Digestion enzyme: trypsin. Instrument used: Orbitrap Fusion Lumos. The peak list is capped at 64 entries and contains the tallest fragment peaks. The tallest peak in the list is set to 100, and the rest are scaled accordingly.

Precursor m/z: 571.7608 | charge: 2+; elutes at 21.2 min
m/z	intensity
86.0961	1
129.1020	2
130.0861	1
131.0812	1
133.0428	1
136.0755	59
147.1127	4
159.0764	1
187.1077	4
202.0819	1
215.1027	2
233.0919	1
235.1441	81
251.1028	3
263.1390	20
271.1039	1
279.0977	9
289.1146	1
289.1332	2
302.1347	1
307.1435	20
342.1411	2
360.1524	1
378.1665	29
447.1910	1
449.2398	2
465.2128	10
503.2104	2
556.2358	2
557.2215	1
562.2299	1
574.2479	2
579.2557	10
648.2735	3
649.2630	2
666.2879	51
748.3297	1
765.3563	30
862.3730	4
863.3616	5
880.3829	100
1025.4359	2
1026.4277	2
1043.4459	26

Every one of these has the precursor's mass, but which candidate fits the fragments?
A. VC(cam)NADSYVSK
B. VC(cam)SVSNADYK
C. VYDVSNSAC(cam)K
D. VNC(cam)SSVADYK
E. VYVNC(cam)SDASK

Answer: C
Matching the b and y ions to the spectrum gives 2 for A, 2 for B, 9 for C, 3 for D and 4 for E.

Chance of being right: 0.99
Peak assignments: y8 = 880.3829, a2 = 235.1441, immonium Y = 136.0755, y6 = 666.2879, b3 = 378.1665, y9 = 1043.4459, b2 = 263.1390, y2 = 307.1435, y4 = 465.2128, y5 = 579.2557, internal-YD = 279.0977, y8-NH3 = 863.3616, internal-VS = 187.1077, y8-H2O = 862.3730, y1 = 147.1127, y6-H2O = 648.2735, internal-YD-CO = 251.1028, y2-H2O = 289.1332, y6-NH3 = 649.2630, y1-H2O = 129.1020, internal-DV = 215.1027, y9-NH3 = 1026.4277, y9-H2O = 1025.4359, internal-SNS = 289.1146, y1-NH3 = 130.0861, b3-H2O = 360.1524, internal-SNS-H2O = 271.1039, internal-SA-CO = 131.0812, internal-DVS = 302.1347, internal-SN = 202.0819, y5-NH3 = 562.2299, immonium C(cam) = 133.0428, internal-SA = 159.0764